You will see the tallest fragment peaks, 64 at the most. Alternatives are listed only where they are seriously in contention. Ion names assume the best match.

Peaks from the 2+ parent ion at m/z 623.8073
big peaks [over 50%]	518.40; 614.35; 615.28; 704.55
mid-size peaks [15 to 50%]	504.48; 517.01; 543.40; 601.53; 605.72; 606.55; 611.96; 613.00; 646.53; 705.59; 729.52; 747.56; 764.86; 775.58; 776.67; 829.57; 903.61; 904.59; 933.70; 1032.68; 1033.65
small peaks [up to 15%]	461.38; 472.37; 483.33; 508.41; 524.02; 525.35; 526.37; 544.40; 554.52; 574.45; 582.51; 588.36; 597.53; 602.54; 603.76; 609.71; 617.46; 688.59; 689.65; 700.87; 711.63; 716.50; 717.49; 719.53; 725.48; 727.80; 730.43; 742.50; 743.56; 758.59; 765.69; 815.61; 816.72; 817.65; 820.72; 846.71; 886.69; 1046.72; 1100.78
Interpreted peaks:
y4: 461.38
y5 +G: 518.40
y6 +W: 704.55
y7 +A: 775.58
y8 +Q: 903.61
y9 +E: 1032.68
y9^2+: 517.01
b4: 472.37
b5 +A: 543.40
b6 +W: 729.52
b10: 1100.78
b5-H2O: 525.35
b6-H2O: 711.63
a7 or y7-NH3: 758.59
prec-H2O^2+: 615.28
b5 isotope: 544.40
y6 isotope: 705.59
b6 isotope: 730.43
y7 isotope: 776.67
y8 isotope: 904.59
y9 isotope: 1033.65
Putative peptide: TLEQAWGDQAK (high, 99%)
Theoretical neutral mass: 1245.5990 Da
Explained intensity: 46%
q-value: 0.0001

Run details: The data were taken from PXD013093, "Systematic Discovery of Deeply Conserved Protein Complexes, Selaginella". This one is from Selaginella moellendorffii. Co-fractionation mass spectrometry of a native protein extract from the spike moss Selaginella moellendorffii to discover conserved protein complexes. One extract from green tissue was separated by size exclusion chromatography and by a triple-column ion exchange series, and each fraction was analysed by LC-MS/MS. Conditions of this sample: run type: fraction series; material: green tissue; extract: native protein extract, size exclusion chromatography; fraction: SEC fraction 20. The proteins had been digested by trypsin. The spectra were recorded on Orbitrap Fusion Lumos. The fragment scans are low resolution (about ±0.5 m/z).